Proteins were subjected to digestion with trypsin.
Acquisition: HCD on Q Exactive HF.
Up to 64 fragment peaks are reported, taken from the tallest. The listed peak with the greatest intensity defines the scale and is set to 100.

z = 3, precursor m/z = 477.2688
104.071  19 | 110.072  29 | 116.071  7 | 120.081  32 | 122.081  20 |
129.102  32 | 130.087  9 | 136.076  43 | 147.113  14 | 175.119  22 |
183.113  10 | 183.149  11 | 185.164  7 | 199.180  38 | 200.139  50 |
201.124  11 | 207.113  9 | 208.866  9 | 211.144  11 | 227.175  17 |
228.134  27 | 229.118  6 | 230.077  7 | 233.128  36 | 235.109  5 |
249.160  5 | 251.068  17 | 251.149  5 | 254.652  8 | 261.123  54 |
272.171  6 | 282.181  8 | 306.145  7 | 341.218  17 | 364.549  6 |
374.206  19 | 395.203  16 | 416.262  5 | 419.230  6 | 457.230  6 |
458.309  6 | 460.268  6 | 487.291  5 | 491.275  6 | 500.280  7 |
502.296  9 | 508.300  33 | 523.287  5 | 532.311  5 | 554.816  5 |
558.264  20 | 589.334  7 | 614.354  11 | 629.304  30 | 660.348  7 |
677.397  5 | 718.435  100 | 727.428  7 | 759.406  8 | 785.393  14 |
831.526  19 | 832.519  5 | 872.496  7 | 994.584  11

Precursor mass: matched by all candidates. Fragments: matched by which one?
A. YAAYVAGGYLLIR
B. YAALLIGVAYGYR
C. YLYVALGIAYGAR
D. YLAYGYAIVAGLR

Choice B, YAALLIGVAYGYR. In terms of matched b and y ions, the counts are 3 for A, 9 for B, 1 for C and 3 for D.

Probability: 90%
Matched peaks: y1 = 175.119, y3 = 395.203, y4 = 558.264, y5 = 629.304, y7 = 785.393, b2 = 235.109, b3 = 306.145, b4 = 419.230, b5 = 532.311, a2 = 207.113, Imm-Y = 136.076
Probable second peptide in the scan: NLLPYLPIPHVR, charge 3, m/z 477.95; its peaks: b2 = 228.134, b3 = 341.218, y4 = 508.300, y6 = 718.435, y8 = 994.584